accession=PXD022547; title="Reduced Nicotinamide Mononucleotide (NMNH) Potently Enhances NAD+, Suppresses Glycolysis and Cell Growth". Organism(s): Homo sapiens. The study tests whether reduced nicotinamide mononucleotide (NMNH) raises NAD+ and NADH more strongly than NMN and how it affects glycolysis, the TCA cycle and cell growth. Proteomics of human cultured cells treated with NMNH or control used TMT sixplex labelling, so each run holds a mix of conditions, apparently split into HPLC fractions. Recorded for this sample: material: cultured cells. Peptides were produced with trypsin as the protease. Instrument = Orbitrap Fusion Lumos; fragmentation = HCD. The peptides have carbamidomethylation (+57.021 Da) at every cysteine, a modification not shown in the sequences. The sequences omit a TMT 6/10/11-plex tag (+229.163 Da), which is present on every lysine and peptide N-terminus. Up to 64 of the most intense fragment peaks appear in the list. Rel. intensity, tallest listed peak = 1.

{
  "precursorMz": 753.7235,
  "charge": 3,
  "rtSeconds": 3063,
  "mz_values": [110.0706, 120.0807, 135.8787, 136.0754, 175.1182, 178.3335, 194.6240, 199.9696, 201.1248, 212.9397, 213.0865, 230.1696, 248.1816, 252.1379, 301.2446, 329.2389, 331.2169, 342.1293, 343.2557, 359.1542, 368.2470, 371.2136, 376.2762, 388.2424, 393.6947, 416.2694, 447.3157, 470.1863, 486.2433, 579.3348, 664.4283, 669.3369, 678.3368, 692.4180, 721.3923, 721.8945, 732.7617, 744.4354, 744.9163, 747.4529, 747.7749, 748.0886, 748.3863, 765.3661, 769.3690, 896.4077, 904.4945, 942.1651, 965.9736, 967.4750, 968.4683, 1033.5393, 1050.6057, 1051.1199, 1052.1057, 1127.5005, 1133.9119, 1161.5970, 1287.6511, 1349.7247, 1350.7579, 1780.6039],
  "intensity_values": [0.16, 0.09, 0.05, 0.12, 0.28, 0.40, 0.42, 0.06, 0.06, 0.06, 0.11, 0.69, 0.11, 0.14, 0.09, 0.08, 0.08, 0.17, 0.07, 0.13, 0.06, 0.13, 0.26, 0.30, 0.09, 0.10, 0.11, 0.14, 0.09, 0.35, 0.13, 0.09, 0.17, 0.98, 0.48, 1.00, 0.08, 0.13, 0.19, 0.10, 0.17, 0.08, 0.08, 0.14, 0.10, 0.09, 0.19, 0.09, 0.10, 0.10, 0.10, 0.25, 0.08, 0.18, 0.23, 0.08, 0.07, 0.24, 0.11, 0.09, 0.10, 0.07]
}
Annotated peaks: 175.12 y1+, 331.22 y2+, 388.24 y3+, 194.62 y3++, 252.14 y4++, 393.69 y7++, 678.34 y12++, 965.97 y17++, 329.24 b1+, 416.27 b2+, 579.33 b3+, 692.42 b4+, 904.49 b6+, 1033.54 b7+, 1161.60 b8+, 371.21 y3-NH3+, 486.24 y4-NH3+, 967.48 y9-H2O+, 669.34 y12-H2O++, 301.24 a1+, 213.09 int PD, 342.13 int PDE, 470.19 int PDEQ, 136.08 immonium Y, 230.17 whole tag
ID: VSYIPDEQIAQGPEN[+0.9840]GRR, probability 99%
Modifications: deamidation on N15 | Bonds covered: 12 of 17 | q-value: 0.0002 | Source protein: Insulin-like growth factor 2 mRNA-binding protein 1 (IGF2BP1, Q9NZI8) | Residues: 151-168 | Taxon: Homo sapiens | Precursor neutral mass: 2258.149 Da | Order not fixed by the main ion series: P5-D6, I9-Q11, G12-E14